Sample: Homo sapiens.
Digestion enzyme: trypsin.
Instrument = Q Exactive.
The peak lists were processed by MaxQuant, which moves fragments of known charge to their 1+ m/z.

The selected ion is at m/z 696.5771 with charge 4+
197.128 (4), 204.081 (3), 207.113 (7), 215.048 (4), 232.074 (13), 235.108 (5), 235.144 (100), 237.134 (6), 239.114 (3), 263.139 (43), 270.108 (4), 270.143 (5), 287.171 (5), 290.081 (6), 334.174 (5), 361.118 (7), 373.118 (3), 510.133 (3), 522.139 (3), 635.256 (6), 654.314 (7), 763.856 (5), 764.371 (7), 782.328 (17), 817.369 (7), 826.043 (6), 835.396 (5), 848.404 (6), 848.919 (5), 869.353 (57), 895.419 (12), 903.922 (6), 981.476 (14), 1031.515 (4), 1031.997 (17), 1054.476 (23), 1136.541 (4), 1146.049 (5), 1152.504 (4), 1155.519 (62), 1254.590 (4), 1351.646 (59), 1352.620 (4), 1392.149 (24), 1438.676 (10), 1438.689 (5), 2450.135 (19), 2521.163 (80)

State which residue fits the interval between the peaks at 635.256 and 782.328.
The gap equals 147.072 and corresponds to phenylalanine (F), which has a residue mass of 147.068.

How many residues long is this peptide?
Residue count: 24.

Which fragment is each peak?
635.256 y5 | 782.328 y6 | 869.353 y7 | 1054.476 y8 | 1155.519 y9 | 1254.590 y10 | 1351.646 y11 | 1438.676 y12 | 848.404 y15²⁺ | 654.314 y17³⁺ | 2450.135 y21 | 817.369 y21³⁺ | 2521.163 y22 | 895.419 y23³⁺ | 263.139 b2 | 334.174 b3 | 290.081 y2-H2O | 903.922 y16-NH3²⁺ | 1136.541 y20-H2O²⁺ | 235.144 a2 | 1392.149 prec²⁺ | 197.128 internal-PV | 204.081 internal-AC[Carbamidomethyl]-CO | 207.113 internal-YA-CO | 232.074 internal-AC[Carbamidomethyl] | 235.108 internal-YA | 239.114 internal-TH | 287.171 internal-TK[Carbamidomethyl] | 361.118 internal-AC[Carbamidomethyl]E

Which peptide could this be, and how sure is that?
* VYAC[Carbamidomethyl]EVTHQGLSSPVTK[Carbamidomethyl]SFNRGEC[Carbamidomethyl] [highly likely, 90%]

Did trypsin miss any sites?
1 (after R21).

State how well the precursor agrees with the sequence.
Since the calculated m/z is 696.5774, the error works out to -0.4 ppm.

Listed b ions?
b2 and b3.

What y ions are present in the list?
y5, y6, y7, y8, y9, y10, y11, y12, y15, y17, y21, y22 and y23.